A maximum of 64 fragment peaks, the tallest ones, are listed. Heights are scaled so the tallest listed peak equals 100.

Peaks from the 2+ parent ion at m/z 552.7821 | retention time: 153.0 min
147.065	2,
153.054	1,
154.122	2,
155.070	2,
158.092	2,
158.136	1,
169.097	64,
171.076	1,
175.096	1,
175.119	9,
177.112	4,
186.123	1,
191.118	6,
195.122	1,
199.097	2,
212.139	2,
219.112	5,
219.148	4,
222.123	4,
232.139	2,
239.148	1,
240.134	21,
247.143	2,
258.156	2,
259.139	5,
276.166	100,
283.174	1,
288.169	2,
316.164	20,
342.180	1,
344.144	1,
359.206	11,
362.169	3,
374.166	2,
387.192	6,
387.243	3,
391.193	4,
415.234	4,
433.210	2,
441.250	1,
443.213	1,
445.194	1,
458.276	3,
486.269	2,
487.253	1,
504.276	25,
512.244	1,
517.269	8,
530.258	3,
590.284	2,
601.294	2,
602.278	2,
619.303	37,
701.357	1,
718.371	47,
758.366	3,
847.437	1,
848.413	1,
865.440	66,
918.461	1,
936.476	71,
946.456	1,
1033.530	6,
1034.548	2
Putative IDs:
1. APAFVDLDTR (99%)
Modified residues: none
Chemical formula: C49H77N13O16
Calculated monoisotopic mass: 1103.5611 Da
Mass error: -10.4 ppm
Explained intensity: 90%
Cleavages seen: 9 of 9
Observed mass: 1103.550 Da
Cleavage: one end was not made by the enzyme
Order not shown by the fragments: none
Peak identities: 175.12: y1, 276.17: y2, 391.19: y3, 504.28: y4, 619.30: y5, 718.37: y6, 865.44: y7, 936.48: y8, 1033.53: y9, 517.27: y9(2+), 169.10: b2, 240.13: b3, 486.27: b5, 601.29: b6, 158.09: y1-NH3, 258.16: y2-H2O, 259.14: y2-NH3, 374.17: y3-NH3, 487.25: y4-NH3, 602.28: y5-NH3, 848.41: y7-NH3, 918.46: y8-H2O, 222.12: b3-H2O, 212.14: a3, 458.28: a5, 191.12: internal AF-CO, 219.11: internal AF, 219.15: internal FV-CO, 247.14: internal FV, 316.16: internal PAF, 344.14: internal DLD, 362.17: internal FVD, 415.23: internal PAFV, 433.21: internal AFVD, 443.21: internal VDLD, 445.19: internal DLDT, 530.26: internal PAFVD

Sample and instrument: Sample origin: Chlamydomonas reinhardtii. Recorded for this sample: material: cells; extract: N-terminal peptides enriched by strong cation exchange; mix: wild type (light label) and metacaspase mutant (heavy label). Digestion was done with trypsin. Instrument: Q Exactive HF; fragmentation: HCD.